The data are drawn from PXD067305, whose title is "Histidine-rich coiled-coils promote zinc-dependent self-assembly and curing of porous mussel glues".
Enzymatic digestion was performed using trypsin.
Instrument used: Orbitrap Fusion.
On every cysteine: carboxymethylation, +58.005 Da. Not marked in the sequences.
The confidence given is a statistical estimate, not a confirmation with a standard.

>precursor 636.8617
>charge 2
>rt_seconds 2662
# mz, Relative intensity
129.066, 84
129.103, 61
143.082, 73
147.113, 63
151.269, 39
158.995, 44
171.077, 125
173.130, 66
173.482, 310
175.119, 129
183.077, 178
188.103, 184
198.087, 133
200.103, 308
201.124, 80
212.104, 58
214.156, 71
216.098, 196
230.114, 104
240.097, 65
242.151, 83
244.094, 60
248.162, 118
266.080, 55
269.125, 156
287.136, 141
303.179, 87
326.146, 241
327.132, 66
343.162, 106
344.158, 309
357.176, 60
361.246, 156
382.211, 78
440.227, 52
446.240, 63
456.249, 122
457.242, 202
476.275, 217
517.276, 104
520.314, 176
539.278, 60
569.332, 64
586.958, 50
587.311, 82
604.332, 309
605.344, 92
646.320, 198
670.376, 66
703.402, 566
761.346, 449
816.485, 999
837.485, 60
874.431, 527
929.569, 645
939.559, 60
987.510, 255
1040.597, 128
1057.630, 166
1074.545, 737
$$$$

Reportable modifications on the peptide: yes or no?
No.

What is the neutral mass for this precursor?
The m/z less the proton mass (1.00728), all multiplied by 2, is 1271.709 Da.

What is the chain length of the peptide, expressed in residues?
It contains 11 residues.

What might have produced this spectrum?
NTQIIVQDLTK (99%)

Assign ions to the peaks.
m/z 147.113: y1+
m/z 248.162: y2+
m/z 361.246: y3+
m/z 476.275: y4+
m/z 604.332: y5+
m/z 703.402: y6+
m/z 816.485: y7+
m/z 929.569: y8+
m/z 1057.630: y9+
m/z 216.098: b2+
m/z 344.158: b3+
m/z 457.242: b4+
m/z 129.103: y1-H2O+
m/z 587.311: y5-NH3+
m/z 1040.597: y9-NH3+
m/z 520.314: y9-H2O++
m/z 198.087: b2-H2O+
m/z 326.146: b3-H2O+
m/z 327.132: b3-NH3+
m/z 188.103: a2+
m/z 212.104: TQ-H2O internal
m/z 214.156: QI-CO internal
m/z 230.114: TQ internal
m/z 242.151: QI internal
m/z 244.094: QD internal
m/z 343.162: VQD internal
m/z 357.176: QDL internal
m/z 456.249: IVQD internal

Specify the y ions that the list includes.
y1, y2, y3, y4, y5, y6, y7, y8 and y9.

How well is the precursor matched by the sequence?
Calculated m/z: 636.8615; error: +0.3 ppm.

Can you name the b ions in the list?
b2, b3 and b4.

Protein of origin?
Paramyosin (MEDL_24660, A0A8S3RM96), residues 360 to 370.